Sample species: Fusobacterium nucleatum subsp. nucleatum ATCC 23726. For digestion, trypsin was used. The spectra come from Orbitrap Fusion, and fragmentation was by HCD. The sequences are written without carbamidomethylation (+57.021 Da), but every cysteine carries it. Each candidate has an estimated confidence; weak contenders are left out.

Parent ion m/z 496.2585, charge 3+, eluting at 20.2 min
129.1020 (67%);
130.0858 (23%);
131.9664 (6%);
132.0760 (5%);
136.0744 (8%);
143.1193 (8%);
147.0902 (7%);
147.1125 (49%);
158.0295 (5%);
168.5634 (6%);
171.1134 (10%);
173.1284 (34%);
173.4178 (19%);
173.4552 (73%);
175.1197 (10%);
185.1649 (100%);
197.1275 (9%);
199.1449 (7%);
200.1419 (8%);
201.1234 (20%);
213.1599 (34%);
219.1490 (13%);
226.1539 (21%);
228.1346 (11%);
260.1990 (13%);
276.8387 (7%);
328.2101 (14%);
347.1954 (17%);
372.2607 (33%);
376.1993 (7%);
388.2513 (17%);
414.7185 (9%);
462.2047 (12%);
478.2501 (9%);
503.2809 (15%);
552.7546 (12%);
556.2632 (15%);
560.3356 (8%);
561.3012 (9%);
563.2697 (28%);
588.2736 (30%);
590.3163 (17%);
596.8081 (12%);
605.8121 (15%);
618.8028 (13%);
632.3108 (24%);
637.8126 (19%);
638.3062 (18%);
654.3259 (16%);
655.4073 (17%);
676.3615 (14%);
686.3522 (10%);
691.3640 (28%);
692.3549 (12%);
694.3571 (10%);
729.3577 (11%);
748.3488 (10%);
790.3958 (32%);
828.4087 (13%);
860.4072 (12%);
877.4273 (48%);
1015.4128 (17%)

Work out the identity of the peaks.
129.10 (y1-H2O); 130.09 (y1-NH3); 147.11 (y1); 185.16 (a2); 213.16 (b2); 260.20 (y2); 388.25 (y4); 414.72 (y8²⁺); 503.28 (y5); 552.75 (y10²⁺); 588.27 (y11²⁺); 590.32 (y6); 605.81 (y12-CH4SO²⁺); 637.81 (y12²⁺); 691.36 (y7); 694.36 (y13²⁺); 828.41 (y8)

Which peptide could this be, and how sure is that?
VIVAM[Oxidation]EHTSN[Deamidated]GAIK
Confidence in the match: almost certain, 98%
Not ruled out: none found

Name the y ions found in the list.
y1, y2, y4, y5, y6, y7, y8, y10, y11, y12 and y13.

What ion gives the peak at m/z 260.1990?
The peak at m/z 260.1990 is the ion y2, which here means the last 2 residues (IK), charge 1+.

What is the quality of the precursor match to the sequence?
Computed m/z 496.2572, giving +2.6 ppm error.

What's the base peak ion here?
The signal at m/z 185.1649 corresponds to a2, namely the first 2 residues (VI), charge 1+, minus CO.